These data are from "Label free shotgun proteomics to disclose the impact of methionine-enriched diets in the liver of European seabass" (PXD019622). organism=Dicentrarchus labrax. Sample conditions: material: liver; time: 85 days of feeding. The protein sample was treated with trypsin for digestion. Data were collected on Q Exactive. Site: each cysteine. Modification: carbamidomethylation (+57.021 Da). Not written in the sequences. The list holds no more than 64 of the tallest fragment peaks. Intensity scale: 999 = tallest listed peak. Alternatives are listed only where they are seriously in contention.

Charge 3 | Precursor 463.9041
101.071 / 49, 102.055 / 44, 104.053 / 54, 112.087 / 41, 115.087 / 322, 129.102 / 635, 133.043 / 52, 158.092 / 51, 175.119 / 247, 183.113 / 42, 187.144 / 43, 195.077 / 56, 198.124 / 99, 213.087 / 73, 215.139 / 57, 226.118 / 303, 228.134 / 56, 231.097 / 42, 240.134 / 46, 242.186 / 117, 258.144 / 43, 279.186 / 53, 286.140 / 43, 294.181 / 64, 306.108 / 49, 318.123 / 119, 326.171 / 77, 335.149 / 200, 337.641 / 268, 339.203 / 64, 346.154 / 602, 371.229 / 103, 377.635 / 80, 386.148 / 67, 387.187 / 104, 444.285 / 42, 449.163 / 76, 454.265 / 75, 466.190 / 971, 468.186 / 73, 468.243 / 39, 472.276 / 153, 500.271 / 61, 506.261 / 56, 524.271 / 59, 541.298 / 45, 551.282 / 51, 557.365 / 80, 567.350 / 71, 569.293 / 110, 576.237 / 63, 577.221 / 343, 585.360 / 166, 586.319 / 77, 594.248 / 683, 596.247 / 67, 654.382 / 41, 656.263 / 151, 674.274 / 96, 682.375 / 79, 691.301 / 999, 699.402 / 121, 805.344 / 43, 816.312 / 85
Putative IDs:
1) LKETLNPQMCR: 95%
Monoisotopic mass: 1388.6904 Da
Error: +0.0 ppm
Cleavages seen: 9 of 10
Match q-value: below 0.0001
Order not shown by the fragments: L1-K2
Peak annotations: y5 = 691.301, y3 = 466.190, y4 = 594.248, y5^2 = 346.154, y4-NH3 = 577.221, internal-PQ = 226.118, y5-NH3^2 = 337.641, y1 = 175.119, y2 = 335.149, b5 = 585.360, b4 = 472.276, b6 = 699.402, y2-NH3 = 318.123, b2 = 242.186, b3 = 371.229, internal-PQ-CO = 198.124, y5-NH3 = 674.274, a5 = 557.365, b6-NH3 = 682.375, y3-NH3 = 449.163, b4-H2O = 454.265, internal-ET-H2O = 213.087, b5-H2O = 567.350, y4-H2O = 576.237, internal-TL = 215.139, internal-LN = 228.134, M immonium = 104.053, C(cam) immonium = 133.043, y1-NH3 = 158.092, Q immonium = 101.071, internal-KE-H2O = 240.134, E immonium = 102.055, internal-KE = 258.144, internal-TL-CO = 187.144, y6 = 805.344, a4 = 444.285, internal-ET = 231.097, R-NH3 immonium = 112.087